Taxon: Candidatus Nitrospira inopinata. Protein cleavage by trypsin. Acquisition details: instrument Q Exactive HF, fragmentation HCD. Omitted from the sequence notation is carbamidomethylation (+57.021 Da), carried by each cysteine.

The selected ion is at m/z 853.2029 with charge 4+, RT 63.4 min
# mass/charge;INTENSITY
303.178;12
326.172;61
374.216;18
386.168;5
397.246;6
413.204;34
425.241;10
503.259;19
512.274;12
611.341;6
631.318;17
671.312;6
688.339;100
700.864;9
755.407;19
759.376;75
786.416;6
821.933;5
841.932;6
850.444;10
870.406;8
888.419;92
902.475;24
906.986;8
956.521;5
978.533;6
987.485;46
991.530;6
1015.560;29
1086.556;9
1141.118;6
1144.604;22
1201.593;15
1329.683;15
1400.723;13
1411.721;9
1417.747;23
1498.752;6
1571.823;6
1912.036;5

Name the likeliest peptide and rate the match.
- VAEDRLAFIEGQAK[+43.0058]AGLVSPLDVVEAGQEAQR, probability 90%

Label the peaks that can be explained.
- y2, 303.178
- y3, 374.216
- y4, 503.259
- y5, 631.318
- y6, 688.339
- y7, 759.376
- y8, 888.419
- y9, 987.485
- y10, 1086.556
- y11, 1201.593
- y13, 1411.721
- y14, 1498.752
- b7, 755.407
- b8, 902.475
- b9, 1015.560
- b10, 1144.604
- b12, 1329.683
- b13, 1400.723
- b13^2, 700.864
- b14, 1571.823
- b14^2, 786.416
- b15^2, 821.933
- b16^2, 850.444
- b17^2, 906.986
- b18, 1912.036
- b18^2, 956.521
- y6-17, 671.312
- y8-18, 870.406
- b16-17^2, 841.932
- b19-17^2, 991.530
- int PLD, 326.172
- int EGQA, 386.168
- int LVSP, 397.246
- int SPLD, 413.204
- int PLDV, 425.241

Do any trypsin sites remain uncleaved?
1 missed, following R5.

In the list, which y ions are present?
y2, y3, y4, y5, y6, y7, y8, y9, y10, y11, y13 and y14.

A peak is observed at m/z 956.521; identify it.
m/z 956.521 corresponds to b18^2, i.e. the first 18 residues (VAEDRLAFIEGQAKAGLV), charge 2+.